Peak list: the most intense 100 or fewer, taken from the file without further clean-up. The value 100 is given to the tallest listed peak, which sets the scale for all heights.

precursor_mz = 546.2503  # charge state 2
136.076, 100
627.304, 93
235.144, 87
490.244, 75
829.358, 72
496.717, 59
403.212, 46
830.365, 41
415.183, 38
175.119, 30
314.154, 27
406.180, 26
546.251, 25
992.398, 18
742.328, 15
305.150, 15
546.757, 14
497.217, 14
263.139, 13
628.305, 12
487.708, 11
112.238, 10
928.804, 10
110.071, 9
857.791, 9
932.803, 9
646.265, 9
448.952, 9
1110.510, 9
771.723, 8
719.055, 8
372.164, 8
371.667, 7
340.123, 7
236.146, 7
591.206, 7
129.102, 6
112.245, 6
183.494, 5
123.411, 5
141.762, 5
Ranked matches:
1. VYSDHSPMR (0.99)
Share of listed intensity explained: 86%
Cleavages seen: 7 of 8
Protein's organism: Homo sapiens
Order not shown by the fragments: P7-M8
Peak assignments: [(110.071, "imm(H)"), (136.076, "imm(Y)"), (175.119, "y1+"), (235.144, "a2+"), (236.146, "a2+ iso1"), (263.139, "b2+"), (305.150, "y5-H2O++"), (314.154, "y5++"), (340.123, "internal SDH"), (371.667, "y6++"), (403.212, "y3+"), (406.180, "y7-H2O++"), (415.183, "y7++"), (487.708, "y8-H2O++"), (490.244, "y4+"), (496.717, "y8++"), (497.217, "y8++ iso1"), (546.251, "p++"), (546.757, "p++ iso1"), (627.304, "y5+"), (628.305, "y5+ iso1"), (742.328, "y6+"), (829.358, "y7+"), (830.365, "y7+ iso1")]

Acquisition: The material is from Homo sapiens. Spectra were acquired by HCD fragmentation.